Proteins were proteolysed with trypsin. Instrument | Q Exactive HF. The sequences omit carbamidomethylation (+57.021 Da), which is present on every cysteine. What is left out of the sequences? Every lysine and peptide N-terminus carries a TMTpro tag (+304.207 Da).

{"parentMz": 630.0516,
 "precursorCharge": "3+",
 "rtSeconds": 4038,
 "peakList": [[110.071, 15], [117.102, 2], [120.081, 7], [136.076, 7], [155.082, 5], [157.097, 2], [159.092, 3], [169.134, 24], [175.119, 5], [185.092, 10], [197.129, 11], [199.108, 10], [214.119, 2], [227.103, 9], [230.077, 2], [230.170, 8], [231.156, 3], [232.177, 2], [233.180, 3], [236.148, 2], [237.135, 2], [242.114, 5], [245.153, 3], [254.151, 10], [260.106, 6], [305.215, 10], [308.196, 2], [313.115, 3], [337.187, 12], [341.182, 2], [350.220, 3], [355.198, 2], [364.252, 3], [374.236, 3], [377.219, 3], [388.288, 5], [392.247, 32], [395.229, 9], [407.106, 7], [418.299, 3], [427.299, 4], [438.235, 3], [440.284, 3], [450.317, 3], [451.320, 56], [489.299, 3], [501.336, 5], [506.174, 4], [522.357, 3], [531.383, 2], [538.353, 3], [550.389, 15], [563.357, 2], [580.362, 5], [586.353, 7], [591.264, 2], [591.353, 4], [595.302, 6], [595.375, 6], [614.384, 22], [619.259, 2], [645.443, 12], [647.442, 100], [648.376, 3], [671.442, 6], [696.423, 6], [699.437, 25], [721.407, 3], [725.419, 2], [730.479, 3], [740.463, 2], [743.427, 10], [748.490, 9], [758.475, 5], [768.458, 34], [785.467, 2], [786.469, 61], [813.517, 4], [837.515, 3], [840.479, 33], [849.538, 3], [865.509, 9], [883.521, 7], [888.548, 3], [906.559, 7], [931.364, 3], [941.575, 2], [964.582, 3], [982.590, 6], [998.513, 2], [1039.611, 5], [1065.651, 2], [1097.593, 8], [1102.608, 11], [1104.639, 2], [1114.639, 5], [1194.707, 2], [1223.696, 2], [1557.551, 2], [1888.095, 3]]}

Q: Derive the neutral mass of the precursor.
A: The calculation (m/z − 1.00728) × 3 returns 1887.133 Da.

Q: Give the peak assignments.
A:
451.320	y1 +K
550.389	y2 +V
647.442	y3 +P
748.490	y4 +T
849.538	y5 +T
906.559	y6 +G
392.247	b1 +S
489.299	b2 +P
586.353	b3 +P
699.437	b4 +L
786.469	b5 +S
883.521	b6 +P
982.590	b7 +V
1039.611	b8 +G
730.479	y4-H2O
888.548	y6-H2O
768.458	b5-H2O
865.509	b6-H2O
964.582	b7-H2O
1223.696	b10-H2O
364.252	a1
671.442	a4
758.475	a5
157.097	internal VG
169.134	internal PV-CO
185.092	internal SP
197.129	internal PV
199.108	internal TP
254.151	internal PVG
308.196	internal PPL
341.182	internal SPVG
355.198	internal PVGT
395.229	internal PPLS
591.353	internal PPLSPV
305.215	intact tag

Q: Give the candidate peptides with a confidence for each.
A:
#1 SPPLSPVGTTPVK: confident

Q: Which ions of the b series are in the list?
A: b1, b2, b3, b4, b5, b6, b7 and b8.

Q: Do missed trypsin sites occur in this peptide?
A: None were missed.

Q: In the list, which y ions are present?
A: y1, y2, y3, y4, y5 and y6.